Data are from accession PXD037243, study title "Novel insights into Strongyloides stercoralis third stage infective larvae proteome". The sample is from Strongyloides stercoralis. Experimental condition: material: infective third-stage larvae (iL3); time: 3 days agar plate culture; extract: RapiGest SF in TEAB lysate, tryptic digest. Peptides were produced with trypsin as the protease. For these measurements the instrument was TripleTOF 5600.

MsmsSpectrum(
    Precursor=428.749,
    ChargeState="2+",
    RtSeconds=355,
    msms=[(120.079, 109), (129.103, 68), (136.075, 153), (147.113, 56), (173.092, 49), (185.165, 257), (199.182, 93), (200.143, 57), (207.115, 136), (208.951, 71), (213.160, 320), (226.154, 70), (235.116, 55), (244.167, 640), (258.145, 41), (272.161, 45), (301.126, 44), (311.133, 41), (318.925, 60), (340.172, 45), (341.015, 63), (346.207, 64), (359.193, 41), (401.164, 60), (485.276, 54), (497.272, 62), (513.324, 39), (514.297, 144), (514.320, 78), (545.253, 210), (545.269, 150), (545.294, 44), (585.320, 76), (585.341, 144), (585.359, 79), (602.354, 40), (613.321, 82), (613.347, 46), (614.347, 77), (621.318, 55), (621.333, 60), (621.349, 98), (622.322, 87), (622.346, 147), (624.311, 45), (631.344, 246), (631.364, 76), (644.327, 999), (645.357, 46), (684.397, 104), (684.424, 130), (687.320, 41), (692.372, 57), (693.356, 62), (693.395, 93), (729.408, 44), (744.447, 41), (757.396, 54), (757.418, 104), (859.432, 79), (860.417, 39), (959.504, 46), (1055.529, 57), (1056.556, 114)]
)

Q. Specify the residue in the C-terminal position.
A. Lysine [K].

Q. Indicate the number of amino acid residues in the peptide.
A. The peptide has 8 residues.

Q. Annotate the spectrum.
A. 147.113 = y1 +K, 244.167 = y2 +P, 359.193 = y3 +D, 545.253 = y5 +AD, 644.327 = y6 +V, 757.418 = y7 +L, 213.160 = b2 +VL, 613.321 = b6, 129.103 = y1-H2O, 226.154 = y2-H2O, 185.165 = a2

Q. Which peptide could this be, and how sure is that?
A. VLVADDPK
ID confidence: probable, 90%
Other candidates: none

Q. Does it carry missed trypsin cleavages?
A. None present.

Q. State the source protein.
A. Electron transfer flavoprotein subunit alpha (A0A0K0EJN5), residues 81 to 88; it is shared, with other genes numbering 1.